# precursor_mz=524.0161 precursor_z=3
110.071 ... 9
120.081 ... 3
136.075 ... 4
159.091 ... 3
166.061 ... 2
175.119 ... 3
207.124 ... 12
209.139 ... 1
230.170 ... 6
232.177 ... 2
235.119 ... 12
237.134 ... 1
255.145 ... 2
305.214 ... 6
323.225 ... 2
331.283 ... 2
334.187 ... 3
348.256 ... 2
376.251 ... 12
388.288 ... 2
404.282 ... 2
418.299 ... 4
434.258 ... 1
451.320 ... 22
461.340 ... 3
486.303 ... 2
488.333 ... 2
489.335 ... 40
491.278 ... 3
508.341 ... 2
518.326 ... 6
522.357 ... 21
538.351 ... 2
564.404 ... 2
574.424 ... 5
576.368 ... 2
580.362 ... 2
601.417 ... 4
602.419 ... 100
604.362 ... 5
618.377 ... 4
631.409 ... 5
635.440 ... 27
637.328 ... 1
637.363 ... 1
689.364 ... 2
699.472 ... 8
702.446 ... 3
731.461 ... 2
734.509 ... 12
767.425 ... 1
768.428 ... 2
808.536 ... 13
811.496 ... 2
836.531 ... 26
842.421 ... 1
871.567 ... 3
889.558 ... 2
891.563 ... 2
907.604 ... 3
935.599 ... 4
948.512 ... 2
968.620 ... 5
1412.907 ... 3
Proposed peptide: [+304.2071]-IIPAHVIAK[+304.2071] (fair) / [+304.2071]-IIAPHVIAK[+304.2071] (speculative)
Neutral mass: 1569.026 Da
What each peak is under the best match: 451.320 is y1+ | 522.357 is y2+ | 635.440 is y3+ | 734.509 is y4+ | 871.567 is y5+ | 418.299 is b1+ | 699.472 is b4+ | 836.531 is b5+ | 935.599 is b6+ | 808.536 is a5+ | 907.604 is a6+ | 110.071 is H immonium | 305.214 is whole tag

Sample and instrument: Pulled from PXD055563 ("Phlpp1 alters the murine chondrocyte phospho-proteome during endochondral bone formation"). The biological material was derived from Mus musculus. The sample: material: chondrocytes; extract: total protein (unenriched); fraction: 01. For digestion, trypsin was used. What were the spectra measured on? Orbitrap Fusion Lumos.